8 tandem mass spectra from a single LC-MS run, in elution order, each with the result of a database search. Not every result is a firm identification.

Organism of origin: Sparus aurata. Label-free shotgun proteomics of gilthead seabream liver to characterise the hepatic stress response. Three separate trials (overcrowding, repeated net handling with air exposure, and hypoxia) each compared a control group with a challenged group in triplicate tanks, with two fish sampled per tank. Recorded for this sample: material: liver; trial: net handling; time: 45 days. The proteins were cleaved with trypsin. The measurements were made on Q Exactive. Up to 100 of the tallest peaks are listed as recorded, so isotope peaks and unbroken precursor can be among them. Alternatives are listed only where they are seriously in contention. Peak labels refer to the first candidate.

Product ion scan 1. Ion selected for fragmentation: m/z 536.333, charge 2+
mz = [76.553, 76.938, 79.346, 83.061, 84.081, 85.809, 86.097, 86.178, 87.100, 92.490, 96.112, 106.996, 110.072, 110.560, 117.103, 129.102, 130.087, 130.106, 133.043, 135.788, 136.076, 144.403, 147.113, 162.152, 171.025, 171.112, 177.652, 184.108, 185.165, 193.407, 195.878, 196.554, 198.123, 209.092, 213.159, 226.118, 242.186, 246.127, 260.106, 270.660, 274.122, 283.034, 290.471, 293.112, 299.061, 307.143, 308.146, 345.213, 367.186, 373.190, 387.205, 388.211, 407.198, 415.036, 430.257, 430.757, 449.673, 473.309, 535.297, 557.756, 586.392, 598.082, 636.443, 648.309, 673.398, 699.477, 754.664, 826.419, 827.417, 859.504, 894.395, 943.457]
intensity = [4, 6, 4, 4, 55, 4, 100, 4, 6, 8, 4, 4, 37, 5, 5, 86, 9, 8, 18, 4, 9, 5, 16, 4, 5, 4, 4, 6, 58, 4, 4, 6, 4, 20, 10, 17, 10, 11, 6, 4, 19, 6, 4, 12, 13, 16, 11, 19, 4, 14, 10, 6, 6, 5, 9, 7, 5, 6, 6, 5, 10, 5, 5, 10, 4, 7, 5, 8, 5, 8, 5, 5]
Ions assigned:
84.081  imm. K-NH3
86.097  imm. L/I
87.100  imm. L/I 13C
129.102  y1-H2O
130.087  y1-NH3
130.106  y1-H2O 13C
133.043  imm. C(cam)
147.113  y1
185.165  a2
213.159  b2
345.213  y3
373.190  b3
387.205  internal C[+57.0215]LL
430.257  y7 2+
430.757  y7 2+ 13C
473.309  y4
586.392  y5
699.477  y6
859.504  y7
Sequence: IVC[+57.0215]LLKPTK
Confidence: confident, 99%
Not ruled out: n/a
Formula: C49H90N12O12S; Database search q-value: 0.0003

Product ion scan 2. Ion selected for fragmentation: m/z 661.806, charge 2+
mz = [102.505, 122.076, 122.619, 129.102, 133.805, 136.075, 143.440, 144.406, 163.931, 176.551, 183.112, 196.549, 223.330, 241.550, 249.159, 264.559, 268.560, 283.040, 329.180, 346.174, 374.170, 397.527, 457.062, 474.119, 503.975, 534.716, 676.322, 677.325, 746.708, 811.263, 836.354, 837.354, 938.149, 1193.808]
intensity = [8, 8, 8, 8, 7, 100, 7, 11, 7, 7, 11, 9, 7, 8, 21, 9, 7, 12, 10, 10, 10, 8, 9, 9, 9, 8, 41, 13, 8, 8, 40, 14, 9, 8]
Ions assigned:
129.102  y1-H2O
136.075  imm. Y
183.112  a2
329.180  y3-H2O
346.174  a3
374.170  b3
676.322  y7
677.325  y7 13C
836.354  y8
837.354  y8 13C
Sequence: [-17.0265]-QVYLC[+57.0215]GNSAEAK
Confidence: probable, 90%
Not ruled out: n/a
Formula: C56H87N15O20S; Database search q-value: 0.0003

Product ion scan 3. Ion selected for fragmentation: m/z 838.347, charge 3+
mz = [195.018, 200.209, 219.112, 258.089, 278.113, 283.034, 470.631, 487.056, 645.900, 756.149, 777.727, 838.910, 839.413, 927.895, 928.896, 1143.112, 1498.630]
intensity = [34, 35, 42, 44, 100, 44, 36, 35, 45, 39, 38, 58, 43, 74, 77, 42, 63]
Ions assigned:
278.113  b3
927.895  y15 2+
1498.630  y12
Sequence: GGYYMSPC[+57.0215]VLDNC[+57.0215]KDDMTC[+57.0215]VK
Confidence: possible, 60%
Not ruled out: n/a

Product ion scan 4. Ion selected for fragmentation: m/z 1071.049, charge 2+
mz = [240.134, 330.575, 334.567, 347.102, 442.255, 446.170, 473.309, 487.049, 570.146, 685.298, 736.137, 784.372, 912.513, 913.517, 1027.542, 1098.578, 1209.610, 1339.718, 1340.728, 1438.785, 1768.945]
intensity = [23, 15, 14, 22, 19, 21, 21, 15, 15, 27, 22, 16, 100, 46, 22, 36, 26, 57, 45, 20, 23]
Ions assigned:
240.134  b3-H2O
347.102  internal C[+57.0215]GE
446.170  internal VC[+57.0215]GE
473.309  y4
685.298  b7-H2O
784.372  b8-H2O
912.513  y8
913.517  y8 13C
1027.542  y9
1098.578  y10
1209.610  y11-NH3
1339.718  y12
1340.728  y12 13C
1438.785  y13
Sequence: AVSVC[+57.0215]GEVLQADPENVNVLK
Confidence: probable, 90%
Not ruled out: n/a
Formula: C91H153N25O32S; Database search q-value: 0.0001

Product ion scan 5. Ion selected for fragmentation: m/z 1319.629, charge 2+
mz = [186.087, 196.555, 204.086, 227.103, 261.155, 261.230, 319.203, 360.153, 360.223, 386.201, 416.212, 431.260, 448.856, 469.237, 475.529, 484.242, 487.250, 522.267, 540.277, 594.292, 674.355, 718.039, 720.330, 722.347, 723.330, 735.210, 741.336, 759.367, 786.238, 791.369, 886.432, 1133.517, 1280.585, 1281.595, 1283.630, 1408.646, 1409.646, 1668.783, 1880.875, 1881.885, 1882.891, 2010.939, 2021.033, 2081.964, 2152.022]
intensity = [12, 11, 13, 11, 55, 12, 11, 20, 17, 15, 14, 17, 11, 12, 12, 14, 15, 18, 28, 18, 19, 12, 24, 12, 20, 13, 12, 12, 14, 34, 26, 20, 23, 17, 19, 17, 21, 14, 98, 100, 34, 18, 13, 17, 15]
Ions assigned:
186.087  internal NA
227.103  internal EP
261.155  y3
360.153  internal PDF
360.223  y4
386.201  internal TVNA
416.212  b4
431.260  y5
469.237  b5-H2O
487.250  b5
540.277  b6-H2O
720.330  y7
741.336  b8-NH3
791.369  y8
886.432  y9-H2O
1133.517  y11
1280.585  y12
1281.595  y12 13C
1408.646  y13
1409.646  y13 13C
1668.783  y15
1880.875  y17
1881.885  y17 13C
1882.891  y17 13C2
Sequence: TTVNAAAEPDFLQFNDLAC[+57.0215]EAVGGK
Confidence: confident, 99%
Not ruled out: n/a
Formula: C114H176N30O40S; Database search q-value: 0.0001

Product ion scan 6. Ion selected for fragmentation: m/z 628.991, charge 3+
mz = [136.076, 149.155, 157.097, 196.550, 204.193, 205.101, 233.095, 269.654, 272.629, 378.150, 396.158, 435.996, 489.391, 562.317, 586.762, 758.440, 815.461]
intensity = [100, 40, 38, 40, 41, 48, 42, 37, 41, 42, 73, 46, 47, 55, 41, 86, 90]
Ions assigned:
136.076  imm. Y
157.097  internal VG
205.101  a2
233.095  b2
378.150  b3-H2O
396.158  b3
562.317  y6
758.440  y8
815.461  y9
Sequence: TMYVIPFSMGPVGSALSK
Confidence: probable, 90%
Not ruled out: n/a
Formula: C86H137N19O24S2; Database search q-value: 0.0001

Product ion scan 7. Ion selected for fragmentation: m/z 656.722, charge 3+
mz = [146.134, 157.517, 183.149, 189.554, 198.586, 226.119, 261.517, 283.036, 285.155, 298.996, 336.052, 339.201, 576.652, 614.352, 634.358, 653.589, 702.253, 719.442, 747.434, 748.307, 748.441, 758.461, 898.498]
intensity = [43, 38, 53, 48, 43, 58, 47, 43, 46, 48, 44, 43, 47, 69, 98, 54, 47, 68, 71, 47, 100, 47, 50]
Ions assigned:
183.149  a2
285.155  internal IGN
339.201  internal LPQ
614.352  y5
634.358  b7
719.442  a8
747.434  b8
898.498  y8
Sequence: LPPGPTALPLIGNLPQLEK
Confidence: possible, 60%
Not ruled out: n/a

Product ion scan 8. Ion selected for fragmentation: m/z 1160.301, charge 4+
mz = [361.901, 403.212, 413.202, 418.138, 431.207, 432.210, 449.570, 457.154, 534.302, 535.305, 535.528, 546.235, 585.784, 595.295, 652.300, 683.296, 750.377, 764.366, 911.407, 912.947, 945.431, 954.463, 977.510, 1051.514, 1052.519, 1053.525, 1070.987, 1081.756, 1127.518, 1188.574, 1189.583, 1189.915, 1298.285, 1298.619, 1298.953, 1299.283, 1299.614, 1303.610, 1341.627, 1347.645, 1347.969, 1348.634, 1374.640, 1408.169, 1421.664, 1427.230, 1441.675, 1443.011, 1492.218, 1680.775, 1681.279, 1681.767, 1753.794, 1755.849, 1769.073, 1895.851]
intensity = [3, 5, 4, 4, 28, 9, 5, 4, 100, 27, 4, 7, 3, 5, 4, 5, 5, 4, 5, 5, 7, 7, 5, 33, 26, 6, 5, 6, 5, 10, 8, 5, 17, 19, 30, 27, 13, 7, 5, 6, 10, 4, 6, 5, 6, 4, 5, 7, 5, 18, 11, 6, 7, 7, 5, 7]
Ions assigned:
413.202  b4
431.207  internal PWF
432.210  internal PWF 13C
534.302  y4
535.305  y4 13C
585.784  y10-H2O 2+
652.300  y11 2+
683.296  internal PNDIQD
750.377  y6
945.431  y17 2+
954.463  y8
1051.514  y9
1052.519  y9 13C
1053.525  y9 13C2
1188.574  y10
1189.583  y10 13C
1298.285  y34 3+
1298.619  y34 3+ 13C
1298.953  y34 3+ 13C2
1299.283  y34 3+ 13C3
1303.610  y11
1374.640  y12
1441.675  y37 3+
Sequence: DTVPWFPNDIQDLDRFANQILSYGSELEADHPGFTDPVYR
Confidence: probable, 90%
Not ruled out: n/a
Formula: C210H301N53O67; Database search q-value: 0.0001